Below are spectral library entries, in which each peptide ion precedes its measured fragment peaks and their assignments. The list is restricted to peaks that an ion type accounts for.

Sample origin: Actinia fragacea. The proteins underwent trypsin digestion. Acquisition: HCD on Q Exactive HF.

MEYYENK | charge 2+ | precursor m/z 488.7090
#1 104.053:1000 <immonium M>
#2 129.103:730 <y1-H2O>
#3 130.087:163 <y1-NH3>
#4 136.076:596 <immonium Y>
#5 147.113:379 <y1>
#6 233.096:745 <a2>
#7 244.129:153 <y2-NH3>
#8 261.091:387 <b2>
#9 261.156:540 <y2>
#10 293.113:178 <internal EY>
#11 299.139:264 <internal YY-CO>
#12 327.134:157 <internal YY>
#13 372.188:261 <y3-H2O>
#14 390.198:149 <y3>
#15 553.262:329 <y4>
#16 716.323:475 <y5>
#17 845.366:242 <y6>
Chance of being right: 99%